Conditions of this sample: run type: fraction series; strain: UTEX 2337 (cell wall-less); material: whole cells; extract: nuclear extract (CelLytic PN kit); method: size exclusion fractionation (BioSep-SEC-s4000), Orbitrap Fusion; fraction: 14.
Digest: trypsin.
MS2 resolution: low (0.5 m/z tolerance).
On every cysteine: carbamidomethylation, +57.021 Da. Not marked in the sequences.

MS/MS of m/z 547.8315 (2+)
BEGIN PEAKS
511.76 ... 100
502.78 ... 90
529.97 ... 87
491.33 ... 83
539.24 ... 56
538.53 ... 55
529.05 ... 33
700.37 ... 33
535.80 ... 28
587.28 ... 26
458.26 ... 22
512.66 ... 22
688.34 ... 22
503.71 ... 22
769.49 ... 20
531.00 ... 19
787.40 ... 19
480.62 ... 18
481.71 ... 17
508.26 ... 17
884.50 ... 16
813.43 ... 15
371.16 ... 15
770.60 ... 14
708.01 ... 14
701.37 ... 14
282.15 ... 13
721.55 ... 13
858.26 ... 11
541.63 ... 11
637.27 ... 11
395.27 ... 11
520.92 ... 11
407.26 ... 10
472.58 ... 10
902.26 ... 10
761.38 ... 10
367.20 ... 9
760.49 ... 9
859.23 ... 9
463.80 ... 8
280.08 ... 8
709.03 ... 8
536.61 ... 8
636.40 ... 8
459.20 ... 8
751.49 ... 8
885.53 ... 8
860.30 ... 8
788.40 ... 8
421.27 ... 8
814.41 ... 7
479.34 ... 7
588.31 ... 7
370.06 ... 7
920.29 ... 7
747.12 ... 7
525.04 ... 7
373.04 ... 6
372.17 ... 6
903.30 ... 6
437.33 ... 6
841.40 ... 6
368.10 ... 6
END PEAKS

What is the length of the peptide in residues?
10 residues long.

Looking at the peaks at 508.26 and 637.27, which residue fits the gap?
The step is 129.01; glutamate (E) has residue mass 129.04 and matches it.

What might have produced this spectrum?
{"LPALLESPVR": "99%"}

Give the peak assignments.
282.15 is b3 | 367.20 is a4 | 371.16 is y3 | 395.27 is b4 | 407.26 is y7++ | 458.26 is y4 | 459.20 is y4 isotope | 491.33 is y9++ | 508.26 is b5 | 538.53 is prec-H2O++ | 587.28 is y5 | 588.31 is y5 isotope | 637.27 is b6 | 700.37 is y6 | 701.37 is y6 isotope | 813.43 is y7 | 814.41 is y7 isotope | 884.50 is y8 | 885.53 is y8 isotope

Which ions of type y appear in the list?
y3, y4, y5, y6, y7, y8 and y9.

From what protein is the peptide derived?
Uncharacterized protein (CHLRE_01g028500v5, A0A2K3E6J9), residues 492 to 501.